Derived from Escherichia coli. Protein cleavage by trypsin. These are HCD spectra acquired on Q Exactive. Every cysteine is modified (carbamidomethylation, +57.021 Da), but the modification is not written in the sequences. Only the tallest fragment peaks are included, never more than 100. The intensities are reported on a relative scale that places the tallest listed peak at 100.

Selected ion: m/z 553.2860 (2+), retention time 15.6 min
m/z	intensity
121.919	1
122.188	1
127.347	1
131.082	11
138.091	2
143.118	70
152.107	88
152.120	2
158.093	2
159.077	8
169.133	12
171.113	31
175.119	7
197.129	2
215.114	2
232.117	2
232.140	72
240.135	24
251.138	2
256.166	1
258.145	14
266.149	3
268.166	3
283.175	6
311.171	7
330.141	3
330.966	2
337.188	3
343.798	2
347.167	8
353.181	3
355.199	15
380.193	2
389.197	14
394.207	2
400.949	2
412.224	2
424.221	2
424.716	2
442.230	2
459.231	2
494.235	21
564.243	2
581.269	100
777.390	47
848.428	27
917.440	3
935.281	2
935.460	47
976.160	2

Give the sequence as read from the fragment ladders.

The precursor at m/z 553.2860 with charge 2+ has a neutral mass of 1104.557 Da.

y ladder (C-terminus first), start = water + proton (19.018):
y1 175.119: +156.101 = R
y2 232.140: +57.021 = G
y3 347.167: +115.027 = D
y4 494.235: +147.068 = F
y5 581.269: +87.034 = S
y? 777.390: +196.121 = a gap that may be P + V (this step gives no order)
y? 848.428: +71.038 = A
y? 935.460: +87.032 = S
Going from the last y ion to the whole peptide (MH+): 170.10 = a gap that may be A + V, or G + L/I (this step gives no order)

b ions: N-terminus first, starting mass one proton (1.007):
b2 171.113: +170.106 = a gap that may be A + V, or G + L/I (this step gives no order)
b3 258.145: +87.032 = S

So far the sequence reads (170.106 Da)SA(196.121 Da)SFDGR, with masses in place of the unread parts.

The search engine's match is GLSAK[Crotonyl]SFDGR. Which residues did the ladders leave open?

GL accounts for the 170.106 gap (calc. 170.106).
K[Crotonyl] accounts for the 196.121 gap (calc. 196.121).
Calculated mass 1104.556 Da; observed 1104.557 Da.

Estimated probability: 99%
Peak identities: 581.269 = y5, 232.140 = y2, 143.118 = a2, 777.390 = y6, 935.460 = y8, 171.113 = b2, 848.428 = y7, 240.135 = b3-H2O, 494.235 = y4, 355.199 = int SAK[Crotonyl], 389.197 = y6++, 258.145 = b3, 131.082 = int SA-CO, 159.077 = int SA, 347.167 = y3, 311.171 = b4-H2O, 175.119 = y1, 268.166 = int AK[Crotonyl], 330.141 = y3-NH3, 917.440 = y8-H2O, 337.188 = int SAK[Crotonyl]-H2O, 459.231 = y8-H2O++, 158.093 = y1-NH3, 215.114 = y2-NH3, 564.243 = y5-NH3, 442.230 = int SAK[Crotonyl]S, 424.716 = y7++, 380.193 = y6-H2O++